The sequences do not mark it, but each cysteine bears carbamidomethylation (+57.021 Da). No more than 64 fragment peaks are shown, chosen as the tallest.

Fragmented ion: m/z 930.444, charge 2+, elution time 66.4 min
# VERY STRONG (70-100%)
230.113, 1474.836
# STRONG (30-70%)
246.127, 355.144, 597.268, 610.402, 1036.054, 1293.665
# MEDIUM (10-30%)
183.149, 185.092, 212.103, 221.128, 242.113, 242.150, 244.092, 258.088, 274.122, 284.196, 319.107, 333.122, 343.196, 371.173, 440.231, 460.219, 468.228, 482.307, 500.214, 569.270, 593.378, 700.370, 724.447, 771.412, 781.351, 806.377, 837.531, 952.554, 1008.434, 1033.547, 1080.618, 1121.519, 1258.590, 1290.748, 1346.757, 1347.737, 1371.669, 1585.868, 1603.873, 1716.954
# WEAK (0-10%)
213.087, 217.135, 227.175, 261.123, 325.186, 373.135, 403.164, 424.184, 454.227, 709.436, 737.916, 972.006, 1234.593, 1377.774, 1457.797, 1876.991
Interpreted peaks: 700.37 -> y5 | 771.41 -> y6 +A | 1033.55 -> y8 +YV | 1293.67 -> y10 +PY | 806.38 -> y13 2+ +CGT | 221.13 -> a2
Likeliest peptide: TFCGTPYYVAPEIWR [probable]
Modified residues: only the fixed ones; Molecular formula: C88H122N20O23S; Bond coverage: 5 of 14; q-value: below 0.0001; Source protein: non-specific serine/threonine protein kinase (LMXM_36_1520, E9ASS2); Location: 206-220; Taxon: Leishmania mexicana; Order taken from the database: T1-F2, C3-T5, P6-Y7, Y8-V9, P11-R15

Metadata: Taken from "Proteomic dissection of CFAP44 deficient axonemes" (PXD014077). The biological source of the sample is Leishmania mexicana MHOM/GT/2001/U1103. The protein sample was treated with trypsin for digestion. The peptide ions were fragmented by HCD; the mass spectrometer was Q Exactive.